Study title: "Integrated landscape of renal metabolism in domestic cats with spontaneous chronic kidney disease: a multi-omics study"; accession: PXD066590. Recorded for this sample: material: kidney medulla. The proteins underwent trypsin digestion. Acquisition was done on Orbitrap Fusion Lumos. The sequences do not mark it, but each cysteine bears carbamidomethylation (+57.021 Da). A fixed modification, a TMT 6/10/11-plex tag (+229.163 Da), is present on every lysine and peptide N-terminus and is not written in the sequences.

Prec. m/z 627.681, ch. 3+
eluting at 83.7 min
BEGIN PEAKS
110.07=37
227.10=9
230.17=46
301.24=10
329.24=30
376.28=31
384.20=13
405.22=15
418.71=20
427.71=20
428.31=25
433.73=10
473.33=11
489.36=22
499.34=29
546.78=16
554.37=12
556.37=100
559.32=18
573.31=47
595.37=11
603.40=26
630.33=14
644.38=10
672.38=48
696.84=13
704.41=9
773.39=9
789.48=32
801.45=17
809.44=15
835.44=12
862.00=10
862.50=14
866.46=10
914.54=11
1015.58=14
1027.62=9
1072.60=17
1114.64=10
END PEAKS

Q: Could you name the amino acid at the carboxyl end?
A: Lysine (K)

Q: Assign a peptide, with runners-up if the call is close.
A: DVEVHGPEWNLK
Confidence in the match: 98%

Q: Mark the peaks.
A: 110.07 H immonium, 227.10 int. PE, 230.17 whole tag, 376.28 y1, 405.22 b5²⁺, 433.73 b6²⁺, 489.36 y2, 546.78 b8²⁺, 573.31 b3, 603.40 y3, 644.38 a4, 672.38 b4, 696.84 b10²⁺, 789.48 y4, 809.44 b5, 866.46 b6, 1015.58 y6, 1072.60 y7

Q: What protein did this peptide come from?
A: AHNAK nucleoprotein (AHNAK, A0ABI8ARF9), residues 542 to 553.

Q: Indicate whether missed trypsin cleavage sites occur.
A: Zero.

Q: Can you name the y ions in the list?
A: y1, y2, y3, y4, y6 and y7.